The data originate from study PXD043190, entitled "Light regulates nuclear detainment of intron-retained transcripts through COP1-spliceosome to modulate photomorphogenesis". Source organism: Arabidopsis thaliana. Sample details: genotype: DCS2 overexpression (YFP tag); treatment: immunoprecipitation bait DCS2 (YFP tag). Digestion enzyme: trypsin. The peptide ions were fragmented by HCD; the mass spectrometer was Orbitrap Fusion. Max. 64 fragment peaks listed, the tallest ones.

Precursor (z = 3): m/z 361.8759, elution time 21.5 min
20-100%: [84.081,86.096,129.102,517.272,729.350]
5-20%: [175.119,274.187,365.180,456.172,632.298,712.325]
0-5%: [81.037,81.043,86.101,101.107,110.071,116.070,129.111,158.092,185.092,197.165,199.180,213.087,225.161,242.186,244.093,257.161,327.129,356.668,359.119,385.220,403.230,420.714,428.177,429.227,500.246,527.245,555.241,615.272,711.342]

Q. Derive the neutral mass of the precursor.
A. The expression (m/z − 1.00728) × 3 evaluates to 1082.606 Da.

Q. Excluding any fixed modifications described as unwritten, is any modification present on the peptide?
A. No reportable modification.

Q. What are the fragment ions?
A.
y1 +R 175.12
y2 +V 274.19
y3 +E 403.23
y4 +N 517.27
y5 +D 632.30
y6 +P 729.35
y6++ 365.18
y7++ +K 429.23
y1-NH3 158.09
y2-NH3 257.16
y3-H2O 385.22
y4-NH3 500.25
y5-NH3 615.27
y6-H2O 711.34
y6-NH3 712.33
y6-NH3++ 356.67
y7-NH3++ 420.71
a2 199.18
PD-CO internal 185.09
PD internal 213.09
LK internal 242.19
NE internal 244.09
PDN internal 327.13
DNE internal 359.12
PDNE internal 456.17
PDNEV internal 555.24
Imm-K-NH3 84.08
Imm-L/I 86.10
Imm-K 101.11

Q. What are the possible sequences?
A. ILKPDNEVR
P(correct): 0.99

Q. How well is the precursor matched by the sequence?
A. The expected m/z is 361.8767, making the error -2.3 ppm.

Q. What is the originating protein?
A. Calnexin homolog 1 (CNX1, P29402), residues 186 to 194; the same sequence is also encoded elsewhere (other genes: 2).